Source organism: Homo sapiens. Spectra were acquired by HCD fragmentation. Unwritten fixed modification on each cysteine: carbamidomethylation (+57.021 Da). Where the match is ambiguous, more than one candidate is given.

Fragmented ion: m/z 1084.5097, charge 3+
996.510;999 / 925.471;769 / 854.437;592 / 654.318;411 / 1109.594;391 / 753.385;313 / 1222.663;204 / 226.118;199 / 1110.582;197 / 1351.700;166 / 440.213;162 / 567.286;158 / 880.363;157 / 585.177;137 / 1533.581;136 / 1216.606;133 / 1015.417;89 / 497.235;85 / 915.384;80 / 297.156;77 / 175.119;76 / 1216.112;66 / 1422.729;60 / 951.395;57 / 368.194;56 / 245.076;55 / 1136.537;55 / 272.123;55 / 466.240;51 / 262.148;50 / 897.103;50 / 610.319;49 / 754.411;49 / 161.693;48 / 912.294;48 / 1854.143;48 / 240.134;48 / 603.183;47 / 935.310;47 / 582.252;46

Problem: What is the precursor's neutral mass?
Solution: 3250.507 Da, from (m/z − 1.00728) × 3.

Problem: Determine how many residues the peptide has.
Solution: 32 amino acid residues.

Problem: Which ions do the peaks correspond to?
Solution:
175.119  y1
226.118  int. AGP
240.134  int. PAA
245.076  b2
262.148  y2
272.123  int. AAE
297.156  int. AGPA
368.194  y7-H2O^2+
440.213  int. PAAAE
466.240  y4
567.286  y5
585.177  b5-H2O
603.183  b5
654.318  y6
753.385  y7
854.437  y8
915.384  b18^2+
925.471  y9
996.510  y10
1015.417  b20^2+
1109.594  y11
1216.112  y25^2+
1216.606  y25^2+ isotope
1222.663  y12
1351.700  y13

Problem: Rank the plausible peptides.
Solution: EDENDAM[Oxidation]ADADRLAGPAAAELLAATVSTGFSR (secure, 99%)

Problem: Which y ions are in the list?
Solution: y1, y2, y4, y5, y6, y7, y8, y9, y10, y11, y12, y13 and y25.

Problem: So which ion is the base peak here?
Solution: The signal at m/z 996.510 is annotated y10: the last 10 residues (AATVSTGFSR), charge 1+.